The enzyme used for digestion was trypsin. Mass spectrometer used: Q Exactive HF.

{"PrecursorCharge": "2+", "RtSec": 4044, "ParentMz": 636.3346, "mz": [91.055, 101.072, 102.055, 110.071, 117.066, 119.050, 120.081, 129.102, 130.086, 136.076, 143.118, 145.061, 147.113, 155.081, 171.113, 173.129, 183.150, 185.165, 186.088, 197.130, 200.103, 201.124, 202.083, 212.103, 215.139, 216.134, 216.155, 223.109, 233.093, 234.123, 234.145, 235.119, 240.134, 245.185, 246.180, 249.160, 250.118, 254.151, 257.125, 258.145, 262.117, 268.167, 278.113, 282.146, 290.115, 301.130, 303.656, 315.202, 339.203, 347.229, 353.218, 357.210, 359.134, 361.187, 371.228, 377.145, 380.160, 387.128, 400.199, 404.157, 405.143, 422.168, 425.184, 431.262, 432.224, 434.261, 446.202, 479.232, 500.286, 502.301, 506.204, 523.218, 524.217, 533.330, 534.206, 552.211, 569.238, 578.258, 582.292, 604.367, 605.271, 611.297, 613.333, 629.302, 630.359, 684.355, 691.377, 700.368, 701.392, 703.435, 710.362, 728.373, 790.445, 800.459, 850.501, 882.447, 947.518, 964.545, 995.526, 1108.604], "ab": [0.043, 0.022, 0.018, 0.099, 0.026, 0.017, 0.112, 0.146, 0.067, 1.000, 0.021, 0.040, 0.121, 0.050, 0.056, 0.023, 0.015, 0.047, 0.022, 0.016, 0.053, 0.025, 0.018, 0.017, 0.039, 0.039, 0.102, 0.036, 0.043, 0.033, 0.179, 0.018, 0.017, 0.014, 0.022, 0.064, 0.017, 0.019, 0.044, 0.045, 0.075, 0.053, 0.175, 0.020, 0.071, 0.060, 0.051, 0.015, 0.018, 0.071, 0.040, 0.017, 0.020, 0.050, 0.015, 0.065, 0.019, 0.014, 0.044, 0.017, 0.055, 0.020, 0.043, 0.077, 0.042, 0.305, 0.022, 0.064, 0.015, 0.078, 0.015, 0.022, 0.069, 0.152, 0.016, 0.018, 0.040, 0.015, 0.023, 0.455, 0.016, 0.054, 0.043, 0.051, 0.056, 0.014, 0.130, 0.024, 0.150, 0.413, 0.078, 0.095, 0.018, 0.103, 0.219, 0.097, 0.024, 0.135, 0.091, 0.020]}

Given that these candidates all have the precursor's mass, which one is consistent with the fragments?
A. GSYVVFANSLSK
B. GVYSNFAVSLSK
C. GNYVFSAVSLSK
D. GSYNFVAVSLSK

Answer: D (GSYNFVAVSLSK). Matched b and y ions: 6 for A, 6 for B, 6 for C and 12 for D.

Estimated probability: 99%
Ion assignments: 147.113 [y1] | 234.145 [y2] | 347.229 [y3] | 434.261 [y4] | 533.330 [y5] | 604.367 [y6] | 703.435 [y7] | 850.501 [y8] | 964.545 [y9] | 145.061 [b2] | 422.168 [b4] | 569.238 [b5] | 129.102 [y1-H2O] | 130.086 [y1-NH3] | 216.134 [y2-H2O] | 947.518 [y9-NH3] | 290.115 [b3-H2O] | 404.157 [b4-H2O] | 405.143 [b4-NH3] | 552.211 [b5-NH3] | 117.066 [a2] | 143.118 [int. VA-CO] | 171.113 [int. VA] | 173.129 [int. SL-CO] | 201.124 [int. SL] | 234.123 [int. NF-CO] | 240.134 [int. AVS-H2O] | 250.118 [int. YN-CO] | 258.145 [int. AVS] | 262.117 [int. NF] | 278.113 [int. YN] | 361.187 [int. NFV] | 371.228 [int. AVSL] | 425.184 [int. YNF] | 432.224 [int. NFVA] | 120.081 [imm. F] | 136.076 [imm. Y]
Probable second peptide in the scan: YHVQTVPGLLVAQAGQVK (3+), giving 246.180 [y2] | 301.130 [b2] | 400.199 [b3] | 431.262 [y4] | 502.301 [y5] | 629.302 [b5] | 630.359 [y6] | 701.392 [y7] | 728.373 [b6] | 800.459 [y8] | 882.447 [b8] | 995.526 [b9]